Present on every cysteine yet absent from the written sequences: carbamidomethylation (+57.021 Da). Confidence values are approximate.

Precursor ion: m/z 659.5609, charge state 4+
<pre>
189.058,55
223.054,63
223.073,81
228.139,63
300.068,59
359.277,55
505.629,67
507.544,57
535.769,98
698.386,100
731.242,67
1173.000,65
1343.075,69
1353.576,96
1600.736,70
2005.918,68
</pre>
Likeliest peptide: RKANEVEQDIVGAEWSEHCSYK
Confidence: tentative
Observed mass: 2634.214 Da
Fragment annotation: 1353.576 (y11), 698.386 (b6), 535.769 (b9++ +EQD)

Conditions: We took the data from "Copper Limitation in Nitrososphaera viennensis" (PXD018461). The sample is from Nitrososphaera viennensis EN76. The sample: strain: EN76; material: cells; treatment: copper limitation (TETA chelator); time: 13 days; extract: TRIzol protein extract. enzyme=trypsin. The mass spectrometer was Q Exactive Plus. Where isotope peaks gave a fragment's charge, it was converted to its singly charged m/z.